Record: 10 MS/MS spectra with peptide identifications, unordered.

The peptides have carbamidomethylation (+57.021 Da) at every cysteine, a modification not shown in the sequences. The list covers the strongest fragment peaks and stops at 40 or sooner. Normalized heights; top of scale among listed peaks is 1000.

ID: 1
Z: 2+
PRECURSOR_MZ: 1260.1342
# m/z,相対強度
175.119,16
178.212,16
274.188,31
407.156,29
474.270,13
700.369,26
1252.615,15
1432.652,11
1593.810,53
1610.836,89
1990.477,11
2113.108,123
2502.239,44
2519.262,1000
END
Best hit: YQDIFLEPMLNGLREPEAEVR (fairly confident, 90%)
Interpreted peaks: 175.119 (y1), 274.188 (y2), 407.156 (b3), 474.270 (y4), 700.369 (y6), 1252.615 (y11-NH3), 1593.810 (y14-NH3), 1610.836 (y14), 2113.108 (y18), 2519.262 (precursor)

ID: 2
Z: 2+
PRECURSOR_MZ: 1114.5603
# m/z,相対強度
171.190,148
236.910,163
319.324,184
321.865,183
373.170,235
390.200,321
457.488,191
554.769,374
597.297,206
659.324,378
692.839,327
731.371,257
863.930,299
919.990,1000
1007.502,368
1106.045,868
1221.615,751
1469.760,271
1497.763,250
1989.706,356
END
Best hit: [Acetyl]-TMDIRPNHTIYINNLNEK (fairly confident, 90%)
Interpreted peaks: 373.170 (y3-NH3), 390.200 (y3), 554.769 (b9^2+), 659.324 (b5), 692.839 (b11^2+), 731.371 (y6), 919.990 (y15^2+), 1007.502 (y8), 1106.045 (precursor-NH3^2+), 1221.615 (b10), 1469.760 (a12), 1497.763 (b12)

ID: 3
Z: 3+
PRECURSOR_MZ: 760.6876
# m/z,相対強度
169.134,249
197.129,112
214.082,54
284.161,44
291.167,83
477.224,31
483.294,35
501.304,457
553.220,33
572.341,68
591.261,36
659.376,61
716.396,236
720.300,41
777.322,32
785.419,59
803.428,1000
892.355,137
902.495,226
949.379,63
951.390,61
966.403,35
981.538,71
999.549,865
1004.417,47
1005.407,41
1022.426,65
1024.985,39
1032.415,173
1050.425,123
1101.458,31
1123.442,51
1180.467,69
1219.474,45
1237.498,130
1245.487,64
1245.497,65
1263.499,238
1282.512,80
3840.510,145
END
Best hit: GSSPGGQHNEGDGTPVSGSAPLGSK (confident, 99%)
From protein: protein-serine/threonine phosphatase (LOC113501043, A0A7E5WCD4)
Interpreted peaks: 169.134 (internal PV-CO), 197.129 (internal PV), 214.082 (b3-H2O), 284.161 (internal PVS), 291.167 (y3), 477.224 (internal PGGQH), 483.294 (y5-H2O), 501.304 (y5), 553.220 (b12-H2O^2+), 572.341 (y6), 591.261 (internal PGGQHN), 659.376 (y7), 716.396 (y8), 785.419 (y9-H2O), 803.428 (y9), 902.495 (y10), 951.390 (b10), 981.538 (y11-H2O), 999.549 (y11), 1024.985 (y22^2+), 1123.442 (b12), 1180.467 (b13), 1263.499 (b14-H2O)

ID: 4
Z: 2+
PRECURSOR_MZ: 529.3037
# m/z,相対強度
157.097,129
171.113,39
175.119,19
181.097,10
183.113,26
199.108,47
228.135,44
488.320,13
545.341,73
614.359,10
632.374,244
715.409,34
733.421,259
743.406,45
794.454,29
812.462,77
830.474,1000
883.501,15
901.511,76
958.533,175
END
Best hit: VGAPTSGTLVR (confident, 99%)
From protein: long-chain-fatty-acid--CoA ligase (LOC113493061, A0A7E5VEC6)
Interpreted peaks: 157.097 (b2), 171.113 (internal PT-CO), 175.119 (y1), 181.097 (internal PT-H2O), 199.108 (internal PT), 228.135 (b3), 488.320 (y4), 545.341 (y5), 614.359 (y6-H2O), 632.374 (y6), 715.409 (y7-H2O), 733.421 (y7), 812.462 (y8-H2O), 830.474 (y8), 901.511 (y9), 958.533 (y10)

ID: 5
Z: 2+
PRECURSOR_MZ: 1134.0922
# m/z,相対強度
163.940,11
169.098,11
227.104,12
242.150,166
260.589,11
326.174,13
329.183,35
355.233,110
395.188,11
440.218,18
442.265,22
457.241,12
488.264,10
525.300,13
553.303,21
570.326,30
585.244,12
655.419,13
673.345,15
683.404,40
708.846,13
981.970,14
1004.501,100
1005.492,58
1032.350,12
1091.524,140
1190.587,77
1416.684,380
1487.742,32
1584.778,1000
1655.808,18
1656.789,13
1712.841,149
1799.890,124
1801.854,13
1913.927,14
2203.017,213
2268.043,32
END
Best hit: LQLLSGAPAPEVSPYAGGAGGAGAR (confident, 99%)
From protein: Protein YIF1 (LOC113504829, A0A7E5WS16)
Interpreted peaks: 169.098 (internal AP), 227.104 (internal PE), 242.150 (b2), 329.183 (internal LSGA), 355.233 (b3), 442.265 (internal QLLS), 488.264 (y6), 673.345 (y9), 683.404 (b7), 708.846 (y16^2+), 1004.501 (y12), 1091.524 (y13), 1190.587 (y14), 1416.684 (y16), 1487.742 (y17), 1584.778 (y18), 1655.808 (y19), 1712.841 (y20), 1799.890 (y21)

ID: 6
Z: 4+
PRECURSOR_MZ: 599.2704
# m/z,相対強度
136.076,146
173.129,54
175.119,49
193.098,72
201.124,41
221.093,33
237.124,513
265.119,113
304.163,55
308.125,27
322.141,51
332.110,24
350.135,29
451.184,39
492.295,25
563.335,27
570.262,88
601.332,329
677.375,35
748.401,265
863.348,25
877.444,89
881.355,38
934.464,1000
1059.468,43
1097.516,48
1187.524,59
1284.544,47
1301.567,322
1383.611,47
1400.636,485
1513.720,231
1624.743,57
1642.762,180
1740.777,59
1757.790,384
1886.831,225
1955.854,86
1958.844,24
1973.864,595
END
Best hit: LSGYSEDEIVNQSMRDHEER (confident, 99%)
From protein: Protein DDI1 homolog 2 isoform X1 (LOC113495725, A0A7E5VQI8)
Interpreted peaks: 136.076 (immonium Y), 173.129 (a2), 175.119 (y1), 193.098 (internal GY-CO), 201.124 (b2), 221.093 (internal GY), 304.163 (y2), 308.125 (internal SGY), 332.110 (internal SED), 570.262 (y4), 863.348 (b8-H2O), 881.355 (b8), 1059.468 (y8), 1187.524 (y9), 1284.544 (y10-NH3), 1301.567 (y10), 1383.611 (y11-NH3), 1400.636 (y11), 1513.720 (y12), 1624.743 (y13-H2O), 1642.762 (y13), 1740.777 (y14-NH3), 1757.790 (y14), 1886.831 (y15), 1955.854 (y16-H2O), 1973.864 (y16)

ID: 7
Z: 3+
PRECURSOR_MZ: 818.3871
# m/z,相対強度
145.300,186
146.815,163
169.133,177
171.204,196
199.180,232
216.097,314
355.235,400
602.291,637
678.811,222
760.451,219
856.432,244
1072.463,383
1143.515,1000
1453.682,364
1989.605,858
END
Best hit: ILQMYYTSPNVAMEELEEHR (fairly confident, 90%)
Interpreted peaks: 199.180 (a2), 355.235 (b3), 678.811 (y11^2+), 1072.463 (y8), 1143.515 (y9), 1453.682 (y12)

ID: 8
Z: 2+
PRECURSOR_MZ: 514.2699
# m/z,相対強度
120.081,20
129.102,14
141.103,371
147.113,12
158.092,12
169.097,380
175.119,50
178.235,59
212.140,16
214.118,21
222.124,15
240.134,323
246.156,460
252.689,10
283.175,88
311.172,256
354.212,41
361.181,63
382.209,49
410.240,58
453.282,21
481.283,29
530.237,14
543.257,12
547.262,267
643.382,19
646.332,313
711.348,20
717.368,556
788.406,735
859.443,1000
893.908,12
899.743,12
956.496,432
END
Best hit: APAAAVWDAR (confident, 99%)
From protein: Non-lysosomal glucosylceramidase (LOC113497787, A0A7E5VY89)
Interpreted peaks: 141.103 (a2), 158.092 (y1-NH3), 169.097 (b2), 175.119 (y1), 212.140 (a3), 214.118 (internal AAA), 222.124 (b3-H2O), 240.134 (b3), 246.156 (y2), 283.175 (a4), 311.172 (b4), 354.212 (a5), 361.181 (y3), 382.209 (b5), 410.240 (internal PAAAV), 530.237 (y4-NH3), 547.262 (y4), 646.332 (y5), 717.368 (y6), 788.406 (y7), 859.443 (y8), 956.496 (y9)

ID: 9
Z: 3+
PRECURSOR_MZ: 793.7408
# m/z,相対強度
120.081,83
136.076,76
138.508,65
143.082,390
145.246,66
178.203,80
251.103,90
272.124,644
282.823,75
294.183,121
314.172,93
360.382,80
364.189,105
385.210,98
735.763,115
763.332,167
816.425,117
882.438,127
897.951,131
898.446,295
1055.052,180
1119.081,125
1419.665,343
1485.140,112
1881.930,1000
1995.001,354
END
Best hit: AAELLSYLVSHEAIKDDTEFK (fairly confident, 90%)
From protein: Myb-binding protein 1A-like protein (LOC113502868, A0A7E5WJ99)
Interpreted peaks: 120.081 (immonium F), 136.076 (immonium Y), 143.082 (b2), 251.103 (internal SY), 272.124 (b3), 294.183 (y2), 314.172 (internal AEL), 364.189 (internal LSY), 385.210 (b4), 816.425 (y14^2+), 897.951 (y15^2+), 1119.081 (y19^2+), 1419.665 (y12), 1881.930 (y16), 1995.001 (y17)

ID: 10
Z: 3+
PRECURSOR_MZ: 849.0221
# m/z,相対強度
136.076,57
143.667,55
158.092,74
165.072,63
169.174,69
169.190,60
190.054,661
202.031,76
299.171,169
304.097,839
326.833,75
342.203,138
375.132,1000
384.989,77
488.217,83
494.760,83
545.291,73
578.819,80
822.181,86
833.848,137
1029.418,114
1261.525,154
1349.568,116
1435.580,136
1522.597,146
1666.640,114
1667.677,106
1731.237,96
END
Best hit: [Acetyl]-M[Oxidation]NALLDYGSSSSGSEEESTEHEK (fairly confident, 90%)
From protein: Uncharacterized protein LOC113504546 (LOC113504546, A0A7E5WPT7)
Interpreted peaks: 136.076 (immonium Y), 190.054 (b1), 299.171 (internal NAL), 304.097 (b2), 342.203 (internal LLD), 375.132 (b3), 488.217 (b4), 833.848 (y16^2+), 1029.418 (y19^2+), 1261.525 (y11), 1435.580 (y13), 1522.597 (y14), 1666.640 (y16)

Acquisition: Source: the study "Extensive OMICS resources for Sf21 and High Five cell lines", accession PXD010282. Organisms in this study: Spodoptera frugiperda and Trichoplusia ni. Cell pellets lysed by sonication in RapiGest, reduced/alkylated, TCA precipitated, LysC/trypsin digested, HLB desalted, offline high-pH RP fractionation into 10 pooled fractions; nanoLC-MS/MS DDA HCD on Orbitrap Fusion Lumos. Proteolysis was carried out with trypsin. Processing: isotope clusters collapsed and converted to charge 1; other peaks left as measured.